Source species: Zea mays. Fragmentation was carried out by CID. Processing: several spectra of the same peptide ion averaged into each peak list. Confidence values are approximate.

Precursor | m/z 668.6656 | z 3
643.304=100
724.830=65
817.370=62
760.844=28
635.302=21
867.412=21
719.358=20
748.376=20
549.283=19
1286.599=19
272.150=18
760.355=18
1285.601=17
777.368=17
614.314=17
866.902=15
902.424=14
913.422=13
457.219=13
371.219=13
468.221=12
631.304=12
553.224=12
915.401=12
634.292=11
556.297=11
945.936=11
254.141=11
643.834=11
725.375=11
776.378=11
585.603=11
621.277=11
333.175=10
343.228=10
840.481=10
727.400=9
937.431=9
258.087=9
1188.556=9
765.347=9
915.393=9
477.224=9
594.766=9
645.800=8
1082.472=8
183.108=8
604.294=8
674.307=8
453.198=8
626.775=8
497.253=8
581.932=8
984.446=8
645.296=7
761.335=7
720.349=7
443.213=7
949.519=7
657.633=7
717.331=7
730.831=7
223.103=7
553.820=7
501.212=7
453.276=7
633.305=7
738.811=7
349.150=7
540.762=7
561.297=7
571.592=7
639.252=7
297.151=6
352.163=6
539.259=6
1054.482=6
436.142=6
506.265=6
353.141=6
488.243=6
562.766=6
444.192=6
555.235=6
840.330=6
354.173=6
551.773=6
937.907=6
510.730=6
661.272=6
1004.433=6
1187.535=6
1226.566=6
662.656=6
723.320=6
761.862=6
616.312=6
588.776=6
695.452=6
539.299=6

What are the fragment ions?
183.108 = b2-H2O, 254.141 = b3-H2O, 272.150 = b3, 333.175 = y3, 343.228 = a4, 349.150 = int. NAY, 371.219 = b4, 457.219 = y9++, 468.221 = b5-NH3, 539.259 = b6-NH3, 556.297 = b6, 561.297 = y5, 594.766 = y12++, 634.292 = b13-H2O++, 643.304 = b13++, 645.296 = y6-NH3, 662.656 = parent-H2O+++, 719.358 = b7, 720.349 = b7 isotope, 724.830 = y14++, 760.355 = y15++, 760.844 = y15++ isotope, 761.335 = y15++ 2nd isotope, 776.378 = y8, 817.370 = y16++, 866.902 = y17++, 867.412 = y17++ isotope, 902.424 = y18++, 913.422 = y9, 937.431 = y19-NH3++, 945.936 = y19++, 984.446 = y10, 1188.556 = y12, 1285.601 = b13, 1286.599 = b13 isotope

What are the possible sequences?
LSAVNAYPGFAHGGTEVEGK, probability 99%

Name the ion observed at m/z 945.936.
The peak at m/z 945.936 is y19++: the last 19 residues (SAVNAYPGFAHGGTEVEGK), charge 2+.